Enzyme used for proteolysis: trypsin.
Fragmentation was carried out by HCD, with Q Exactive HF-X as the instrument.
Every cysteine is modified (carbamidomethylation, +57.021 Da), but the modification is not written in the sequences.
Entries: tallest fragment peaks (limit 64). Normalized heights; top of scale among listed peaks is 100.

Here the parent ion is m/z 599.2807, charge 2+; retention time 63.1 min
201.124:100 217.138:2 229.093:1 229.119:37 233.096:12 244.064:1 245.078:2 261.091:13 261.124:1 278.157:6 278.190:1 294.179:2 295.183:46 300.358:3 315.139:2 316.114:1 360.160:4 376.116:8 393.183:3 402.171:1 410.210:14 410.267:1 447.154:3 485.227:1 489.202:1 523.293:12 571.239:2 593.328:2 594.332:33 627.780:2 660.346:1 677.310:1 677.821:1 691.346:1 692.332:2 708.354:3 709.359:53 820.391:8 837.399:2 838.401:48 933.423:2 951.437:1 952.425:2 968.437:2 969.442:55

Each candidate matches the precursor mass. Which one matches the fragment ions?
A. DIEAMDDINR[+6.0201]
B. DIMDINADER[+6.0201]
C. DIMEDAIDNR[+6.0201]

C
Ion types: b and y; matched: 5 for A, 5 for B and 11 for C.

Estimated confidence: 99%
Explained peaks: [(295.183, "y2 +NR[+6.0201]"), (410.210, "y3 +D"), (523.293, "y4 +I"), (594.332, "y5 +A"), (709.359, "y6 +D"), (838.401, "y7 +E"), (969.442, "y8 +M"), (485.227, "y8^2+"), (229.119, "b2 +DI"), (360.160, "b3 +M"), (489.202, "b4 +E"), (278.157, "y2-17"), (393.183, "y3-17"), (691.346, "y6-18"), (692.332, "y6-17"), (820.391, "y7-18"), (951.437, "y8-18"), (201.124, "a2"), (233.096, "internal ME-28"), (245.078, "internal ED"), (261.091, "internal ME"), (316.114, "internal EDA"), (376.116, "internal MED"), (447.154, "internal MEDA")]